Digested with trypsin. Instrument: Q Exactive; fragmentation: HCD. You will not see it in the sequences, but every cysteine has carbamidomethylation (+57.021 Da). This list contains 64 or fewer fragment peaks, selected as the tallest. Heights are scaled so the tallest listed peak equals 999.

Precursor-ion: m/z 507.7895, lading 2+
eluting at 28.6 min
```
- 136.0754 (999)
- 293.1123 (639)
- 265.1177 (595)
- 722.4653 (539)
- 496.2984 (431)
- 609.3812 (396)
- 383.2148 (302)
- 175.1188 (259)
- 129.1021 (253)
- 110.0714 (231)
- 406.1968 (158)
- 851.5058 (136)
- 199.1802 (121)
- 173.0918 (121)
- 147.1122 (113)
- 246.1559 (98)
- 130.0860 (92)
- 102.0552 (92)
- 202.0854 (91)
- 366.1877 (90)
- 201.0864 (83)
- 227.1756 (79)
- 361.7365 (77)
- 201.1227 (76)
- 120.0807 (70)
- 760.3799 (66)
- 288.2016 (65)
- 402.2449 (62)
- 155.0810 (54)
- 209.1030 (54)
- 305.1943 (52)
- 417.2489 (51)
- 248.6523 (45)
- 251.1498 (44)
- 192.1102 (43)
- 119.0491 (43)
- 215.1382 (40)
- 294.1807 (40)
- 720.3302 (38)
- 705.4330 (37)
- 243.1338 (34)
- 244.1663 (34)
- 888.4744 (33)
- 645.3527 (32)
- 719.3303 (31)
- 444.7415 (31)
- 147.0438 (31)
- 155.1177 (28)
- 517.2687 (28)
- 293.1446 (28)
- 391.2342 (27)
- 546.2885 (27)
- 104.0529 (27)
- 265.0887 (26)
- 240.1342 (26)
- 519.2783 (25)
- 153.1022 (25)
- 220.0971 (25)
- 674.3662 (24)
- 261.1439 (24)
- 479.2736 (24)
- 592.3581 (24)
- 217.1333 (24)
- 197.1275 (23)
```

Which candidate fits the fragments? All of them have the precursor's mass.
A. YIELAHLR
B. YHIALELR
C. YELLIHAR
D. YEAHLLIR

Chosen: C (YELLIHAR). Matches among the b and y ions: 9 for A, 5 for B, 13 for C and 6 for D.

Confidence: 0.99
Matched peaks:
| m/z | ion |
|---|---|
| 102.0552 | imm E |
| 110.0714 | imm H |
| 136.0754 | imm Y |
| 175.1188 | y1 |
| 199.1802 | int. LL-CO |
| 209.1030 | int. HA |
| 215.1382 | int. EL-CO |
| 227.1756 | int. LL |
| 243.1338 | int. EL |
| 246.1559 | y2 |
| 248.6523 | y4^2 |
| 251.1498 | int. IH |
| 265.1177 | a2 |
| 293.1123 | b2 |
| 305.1943 | y5^2 |
| 361.7365 | y6^2 |
| 366.1877 | y3-NH3 |
| 383.2148 | y3 |
| 406.1968 | b3 |
| 417.2489 | y7-H2O^2 |
| 479.2736 | y4-NH3 |
| 496.2984 | y4 |
| 519.2783 | b4 |
| 592.3581 | y5-NH3 |
| 609.3812 | y5 |
| 705.4330 | y6-NH3 |
| 722.4653 | y6 |
| 851.5058 | y7 |